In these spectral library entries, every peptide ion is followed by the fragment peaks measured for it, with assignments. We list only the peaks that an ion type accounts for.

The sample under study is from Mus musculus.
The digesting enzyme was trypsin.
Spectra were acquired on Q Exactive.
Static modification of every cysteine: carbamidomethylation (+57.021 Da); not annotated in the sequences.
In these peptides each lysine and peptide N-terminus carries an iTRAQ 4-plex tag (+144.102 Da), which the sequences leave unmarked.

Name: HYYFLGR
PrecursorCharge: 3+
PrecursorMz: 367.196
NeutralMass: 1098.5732
mz_values: [136.076, 120.081, 175.119, 232.140, 345.224, 110.071, 145.109, 158.092, 492.293, 282.168, 215.114, 328.198, 445.232, 112.087, 254.173]
intensity_values: [1000, 570, 381, 210, 210, 202, 191, 172, 155, 149, 119, 60, 57, 43, 30]
ion: ["Y immonium", "F immonium", "y(1)", "y(2)", "y(3)", "H immonium", "tag ion", "y(1)-NH3", "y(4)", "b(1)", "y(2)-NH3", "y(3)-NH3", "b(2)", "R-NH3 immonium", "a(1)"]
Certainty: fairly high, 90%

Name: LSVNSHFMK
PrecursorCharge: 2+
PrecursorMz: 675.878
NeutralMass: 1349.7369
mz_values: [291.215, 422.255, 569.324, 145.109, 558.336, 345.225, 110.071, 258.193, 706.383, 1093.558, 793.416, 444.294, 907.458, 645.369, 230.198, 416.299, 627.359, 782.429, 754.434, 426.283, 327.214, 339.141, 1006.525, 225.098, 372.167, 285.134, 764.419, 486.210, 929.498, 617.378, 120.081, 890.430, 530.343, 257.140, 901.504, 1075.548, 317.230, 197.103]
intensity_values: [1000, 928, 857, 731, 323, 279, 277, 270, 270, 270, 257, 247, 239, 219, 197, 184, 171, 149, 135, 129, 124, 113, 108, 99, 98, 96, 90, 83, 76, 69, 64, 59, 55, 53, 51, 47, 47, 45]
ion: ["y(1)", "y(2)", "y(3)", "tag ion", "b(4)", "b(2)", "H immonium", "b(1)", "y(4)", "y(8)", "y(5)", "b(3)", "y(6)", "b(5)", "a(1)", "a(3)", "b(5)-H2O", "b(6)", "a(6)", "b(3)-H2O", "b(2)-H2O", "int. NSH", "y(7)", "int. SH", "int. SHF", "int. HF", "b(6)-H2O", "int. NSHF", "b(7)", "a(5)", "F immonium", "y(6)-NH3", "a(4)", "int. HF-CO", "a(7)", "y(8)-H2O", "a(2)", "int. SH-CO"]
Certainty: high, 99%

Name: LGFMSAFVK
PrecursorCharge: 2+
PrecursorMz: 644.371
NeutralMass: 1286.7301
mz_values: [291.215, 390.283, 145.109, 462.284, 434.288, 1030.552, 695.422, 537.352, 826.462, 751.393, 608.389, 258.193, 593.324, 733.385, 898.462, 120.081, 230.198, 662.345, 680.356, 315.215, 973.530, 565.326, 870.469, 306.144, 997.529, 272.105, 723.401, 290.117, 104.053, 318.180, 635.364]
intensity_values: [1000, 434, 420, 416, 404, 389, 369, 318, 245, 185, 181, 167, 160, 142, 134, 126, 120, 118, 117, 92, 79, 65, 57, 54, 49, 44, 39, 37, 31, 29, 27]
ion: ["y(1)", "y(2)", "tag ion", "b(3)", "a(3)", "y(8)", "y(5)", "y(3)", "y(6)", "b(6)", "y(4)", "b(1)", "b(4)", "b(6)-H2O", "b(7)", "F immonium", "a(1)", "b(5)-H2O", "b(5)", "b(2)", "y(7)", "a(4)", "a(7)", "int. SAF", "b(8)", "int. MSA-H2O", "a(6)", "int. MSA", "M immonium", "int. AFV", "prec-H2O 2+"]
Certainty: high, 99%

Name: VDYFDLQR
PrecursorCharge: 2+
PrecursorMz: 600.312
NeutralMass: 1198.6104
mz_values: [416.262, 956.448, 841.421, 175.119, 784.364, 145.109, 359.205, 678.357, 522.268, 120.081, 136.076, 286.151, 244.178, 216.182, 494.273, 531.290, 426.166, 669.337, 158.092, 541.192, 303.178, 641.342, 399.235, 242.150, 279.098, 251.103, 514.262, 939.421, 101.071, 201.123, 229.118, 112.087]
intensity_values: [1000, 850, 841, 768, 689, 674, 520, 237, 226, 215, 212, 195, 174, 161, 138, 138, 137, 115, 107, 104, 102, 91, 88, 79, 78, 73, 71, 66, 60, 60, 53, 50]
ion: ["y(3)", "y(7)", "y(6)", "y(1)", "b(5)", "tag ion", "b(2)", "y(5)", "b(3)", "F immonium", "Y immonium", "y(2)-NH3", "b(1)", "a(1)", "a(3)", "y(4)", "int. DYF", "b(4)", "y(1)-NH3", "int. DYFD", "y(2)", "a(4)", "y(3)-NH3", "int. LQ", "int. DY", "int. DY-CO", "y(4)-NH3", "y(7)-NH3", "Q immonium", "int. DL-CO", "int. DL", "R-NH3 immonium"]
Certainty: high, 99%